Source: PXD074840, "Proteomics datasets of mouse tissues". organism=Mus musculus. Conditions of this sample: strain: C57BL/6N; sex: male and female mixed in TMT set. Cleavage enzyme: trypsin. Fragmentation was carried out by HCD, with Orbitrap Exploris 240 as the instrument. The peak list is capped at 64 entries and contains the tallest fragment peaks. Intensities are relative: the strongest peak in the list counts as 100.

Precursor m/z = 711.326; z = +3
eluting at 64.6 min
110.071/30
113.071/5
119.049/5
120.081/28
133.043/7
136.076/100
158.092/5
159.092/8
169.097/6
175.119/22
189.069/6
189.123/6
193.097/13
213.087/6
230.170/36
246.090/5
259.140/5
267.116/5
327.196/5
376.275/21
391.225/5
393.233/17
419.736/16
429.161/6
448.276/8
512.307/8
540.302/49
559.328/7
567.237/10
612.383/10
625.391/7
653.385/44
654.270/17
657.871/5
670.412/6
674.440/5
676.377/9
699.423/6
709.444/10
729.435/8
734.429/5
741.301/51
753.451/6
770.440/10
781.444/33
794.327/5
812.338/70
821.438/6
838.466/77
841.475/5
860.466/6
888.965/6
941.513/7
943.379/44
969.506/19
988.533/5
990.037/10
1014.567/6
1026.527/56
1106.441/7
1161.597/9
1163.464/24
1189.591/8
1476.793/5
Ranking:
1. [TMT6plex]-YFLQGMGYMASSC[Carbamidomethyl]MTR: 0.99
Mods: a TMT 6/10/11-plex tag on the N-terminus and carbamidomethylation on C13; Molecular formula: C89[13C]4H143N22[15N]O26S4; Calculated mass: 2130.9562 Da; Share of listed intensity explained: 74%; Bond coverage: 13 of 15
What each peak is: 136.076 (immonium Y), 838.466 (b5+), 812.338 (y7+), 1026.527 (b7+), 741.301 (y6+), 540.302 (b2+), 943.379 (y8+), 653.385 (b3+), 230.170 (whole tag), 781.444 (b4+), 120.081 (immonium F), 1163.464 (y10+), 175.119 (y1+), 969.506 (b6+), 393.233 (b1+), 654.270 (y5+), 567.237 (y4+), 1161.597 (a8+), 1189.591 (b8+), 512.307 (a2+), 941.513 (a6+), 1106.441 (y9+), 625.391 (a3+), 133.043 (immonium C(cam)), 821.438 (b5-NH3+), 189.069 (int. GM), 753.451 (a4+), 794.327 (y7-H2O+), 158.092 (y1-NH3+), 259.140 (y2-NH3+), 246.090 (int. GMG)